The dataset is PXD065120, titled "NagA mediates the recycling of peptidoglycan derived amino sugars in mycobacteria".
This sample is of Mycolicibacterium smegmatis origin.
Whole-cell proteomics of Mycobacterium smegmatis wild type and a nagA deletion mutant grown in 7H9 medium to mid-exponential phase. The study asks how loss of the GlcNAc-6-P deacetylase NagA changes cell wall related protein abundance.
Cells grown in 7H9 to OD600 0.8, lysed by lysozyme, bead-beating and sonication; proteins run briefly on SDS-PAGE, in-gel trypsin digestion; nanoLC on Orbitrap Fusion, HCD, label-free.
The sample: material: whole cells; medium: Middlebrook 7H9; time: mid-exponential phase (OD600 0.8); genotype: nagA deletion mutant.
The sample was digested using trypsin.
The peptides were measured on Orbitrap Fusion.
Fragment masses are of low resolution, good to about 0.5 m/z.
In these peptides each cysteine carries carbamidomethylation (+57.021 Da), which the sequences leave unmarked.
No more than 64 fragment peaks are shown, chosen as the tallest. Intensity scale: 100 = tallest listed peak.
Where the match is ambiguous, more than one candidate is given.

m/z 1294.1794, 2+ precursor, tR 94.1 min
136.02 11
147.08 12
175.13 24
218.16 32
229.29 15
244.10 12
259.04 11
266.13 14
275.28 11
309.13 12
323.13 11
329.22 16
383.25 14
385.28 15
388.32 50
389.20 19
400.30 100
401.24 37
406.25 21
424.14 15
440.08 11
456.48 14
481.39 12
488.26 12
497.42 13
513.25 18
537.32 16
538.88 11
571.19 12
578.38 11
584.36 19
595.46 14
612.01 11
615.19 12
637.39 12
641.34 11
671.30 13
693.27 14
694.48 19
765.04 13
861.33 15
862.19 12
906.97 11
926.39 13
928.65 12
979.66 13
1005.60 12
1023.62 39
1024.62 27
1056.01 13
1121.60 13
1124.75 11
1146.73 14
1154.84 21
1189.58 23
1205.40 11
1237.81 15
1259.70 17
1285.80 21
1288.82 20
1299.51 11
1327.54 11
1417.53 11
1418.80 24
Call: DRFQNAESAGIVEFPPAGTLVGIAK
Match probability: 90%
Lower-ranked matches: none found
Theoretical neutral mass: 2586.3442 Da
Precursor mass error: +0.0 ppm
Bond coverage: 7 of 24
Residues the ladder does not order: D1-A6, S8-I11, V12-F14, P15-V21, G22-I23
Peak assignments:
- 147.08: y1
- 218.16: y2
- 244.10: a2
- 388.32: y4
- 861.33: b7
- 928.65: y19 2+
- 1005.60: y11-H2O
- 1023.62: y11
- 1024.62: y11 isotope
- 1189.58: b11